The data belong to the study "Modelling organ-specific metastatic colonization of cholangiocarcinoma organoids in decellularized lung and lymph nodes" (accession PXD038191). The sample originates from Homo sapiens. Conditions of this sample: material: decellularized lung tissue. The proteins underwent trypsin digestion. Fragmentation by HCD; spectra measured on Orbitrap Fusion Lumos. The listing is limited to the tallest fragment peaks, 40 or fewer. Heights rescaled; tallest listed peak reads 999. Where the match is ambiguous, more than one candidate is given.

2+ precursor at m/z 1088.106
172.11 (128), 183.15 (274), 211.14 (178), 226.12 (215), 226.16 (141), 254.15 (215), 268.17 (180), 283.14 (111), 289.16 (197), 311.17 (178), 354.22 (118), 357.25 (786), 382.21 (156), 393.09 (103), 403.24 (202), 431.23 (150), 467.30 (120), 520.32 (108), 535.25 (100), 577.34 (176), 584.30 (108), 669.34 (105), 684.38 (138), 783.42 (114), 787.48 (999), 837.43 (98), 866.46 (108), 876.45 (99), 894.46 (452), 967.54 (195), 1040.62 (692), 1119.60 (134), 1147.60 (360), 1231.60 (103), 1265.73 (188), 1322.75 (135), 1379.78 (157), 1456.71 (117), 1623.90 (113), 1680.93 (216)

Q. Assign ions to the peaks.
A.
357.25 y_3
520.32 y_4
577.34 y_5
787.48 y_7
1040.62 y_10
1265.73 y_12
1322.75 y_13
1379.78 y_14
1623.90 y_16
1680.93 y_17
967.54 y_20++
183.15 int(IP-CO)
211.14 int(IP)
226.12 int(PQ)
254.15 int(PGV)
268.17 int(GIP)
283.14 int(GPQ)
311.17 int(PGVG)
382.21 int(QPGV)
431.23 int(PLGY)

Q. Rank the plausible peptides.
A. AGIPGVGPFGGPQPGVPLGYPIK (almost certain)

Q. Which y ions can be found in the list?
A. y3, y4, y5, y7, y10, y12, y13, y14, y16, y17 and y20.